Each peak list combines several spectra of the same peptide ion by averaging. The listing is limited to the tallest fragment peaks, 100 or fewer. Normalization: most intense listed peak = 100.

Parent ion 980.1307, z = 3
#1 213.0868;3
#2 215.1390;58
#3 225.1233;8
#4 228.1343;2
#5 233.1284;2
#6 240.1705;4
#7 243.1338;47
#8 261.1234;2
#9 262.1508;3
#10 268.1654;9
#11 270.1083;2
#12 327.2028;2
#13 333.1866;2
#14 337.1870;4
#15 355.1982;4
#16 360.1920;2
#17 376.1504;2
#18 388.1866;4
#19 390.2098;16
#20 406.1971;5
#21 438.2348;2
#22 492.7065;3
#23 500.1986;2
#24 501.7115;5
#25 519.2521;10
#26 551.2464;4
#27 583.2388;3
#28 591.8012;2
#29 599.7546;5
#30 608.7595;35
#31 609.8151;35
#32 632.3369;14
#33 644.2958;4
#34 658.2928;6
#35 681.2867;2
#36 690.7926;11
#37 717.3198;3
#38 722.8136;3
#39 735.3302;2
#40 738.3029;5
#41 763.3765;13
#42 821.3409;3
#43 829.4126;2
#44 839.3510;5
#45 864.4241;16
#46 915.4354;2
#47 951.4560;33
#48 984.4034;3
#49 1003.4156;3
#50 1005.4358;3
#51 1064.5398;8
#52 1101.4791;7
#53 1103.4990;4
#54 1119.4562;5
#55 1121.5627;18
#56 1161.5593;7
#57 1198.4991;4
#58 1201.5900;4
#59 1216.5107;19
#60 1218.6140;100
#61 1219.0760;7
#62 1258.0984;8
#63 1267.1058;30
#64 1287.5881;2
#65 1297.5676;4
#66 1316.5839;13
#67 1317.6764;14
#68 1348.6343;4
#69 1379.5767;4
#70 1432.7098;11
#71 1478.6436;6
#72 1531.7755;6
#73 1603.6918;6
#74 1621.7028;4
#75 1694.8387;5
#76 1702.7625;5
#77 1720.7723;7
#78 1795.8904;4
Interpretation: EIYPN(deam)GTETHTYVDVPGLSTMLEGASR
How sure: 0.99
Alternative assignments: none close
Chemical formula: C127H196N32O46S; Calculated mass: 2937.3702 Da; Bonds covered: 18 of 26; Residues whose order the peaks leave open: E1-I2, P4-H10, S26-R27
Annotated peaks:
213.09  internal-PN(deam)
215.14  a2
225.12  b2-18
233.13  internal-YP-28
243.13  b2
261.12  internal-YP
262.15  y2
268.17  internal-PGL
270.11  internal-PN(deam)G
333.19  y3
355.20  internal-PGLS
376.15  internal-YPN(deam)
388.19  b3-18
390.21  y4
406.20  b3
500.20  internal-PN(deam)GTE
519.25  y5
609.82  y12^2+
632.34  y6
763.38  y7
864.42  y8
951.46  y9
1064.54  y10
1121.56  y11
1201.59  y12-17
1218.61  y12
1258.10  y24-18^2+
1267.11  y24^2+
1317.68  y13
1348.63  y25^2+
1432.71  y14
1531.78  y15
1603.69  b14-18
1621.70  b14
1694.84  y16
1702.76  b15-18
1720.77  b15
1795.89  y17

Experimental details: Organism(s): Escherichia coli. The fragmentation method was HCD.